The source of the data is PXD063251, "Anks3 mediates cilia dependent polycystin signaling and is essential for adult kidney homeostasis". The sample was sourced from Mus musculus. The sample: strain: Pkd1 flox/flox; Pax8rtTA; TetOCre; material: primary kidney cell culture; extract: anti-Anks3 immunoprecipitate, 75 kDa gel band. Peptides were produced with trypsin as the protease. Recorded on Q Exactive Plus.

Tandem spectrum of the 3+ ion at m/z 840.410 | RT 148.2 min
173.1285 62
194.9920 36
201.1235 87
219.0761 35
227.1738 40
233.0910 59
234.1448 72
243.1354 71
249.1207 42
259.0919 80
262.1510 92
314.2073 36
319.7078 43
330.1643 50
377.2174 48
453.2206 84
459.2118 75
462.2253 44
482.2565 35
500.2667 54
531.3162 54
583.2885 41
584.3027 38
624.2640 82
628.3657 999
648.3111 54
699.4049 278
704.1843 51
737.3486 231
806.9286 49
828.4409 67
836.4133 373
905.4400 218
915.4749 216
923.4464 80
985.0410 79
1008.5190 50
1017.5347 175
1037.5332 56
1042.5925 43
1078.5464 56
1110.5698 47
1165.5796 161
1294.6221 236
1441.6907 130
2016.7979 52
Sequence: HEEIDLVSLEEFYSEAPPSISK
Assignment confidence: 0.99
Mods: none
Chemical formula: C113H171N25O40
Bond coverage: 13 of 21
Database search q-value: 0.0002
Taxon: Mus musculus
Neutral mass: 2518.208 Da
Residues the ladder does not order: H1-D5, L9-E10, P18-I20, S21-K22
Peaks accounted for:
173.1285 62 internal SL-CO
194.9920 36 ?
201.1235 87 internal SL
219.0761 35 ?
227.1738 40 ?
233.0910 59 ?
234.1448 72 y2
243.1354 71 internal EI
249.1207 42 ?
259.0919 80 internal EE
262.1510 92 ?
314.2073 36 ?
319.7078 43 ?
330.1643 50 internal SLE
377.2174 48 ?
453.2206 84 b8-H2O^2+
459.2118 75 internal SLEE
462.2253 44 b8^2+
482.2565 35 ?
500.2667 54 ?
531.3162 54 y5
583.2885 41 b10^2+
584.3027 38 ?
624.2640 82 b5
628.3657 999 y6
648.3111 54 ?
699.4049 278 y7
704.1843 51 ?
737.3486 231 b6
806.9286 49 ?
828.4409 67 y8
836.4133 373 b7
905.4400 218 b8-H2O
915.4749 216 y9
923.4464 80 b8
985.0410 79 ?
1008.5190 50 ?
1017.5347 175 ?
1037.5332 56 ?
1042.5925 43 ?
1078.5464 56 y10
1110.5698 47 ?
1165.5796 161 b10
1294.6221 236 b11
1441.6907 130 b12
2016.7979 52 ?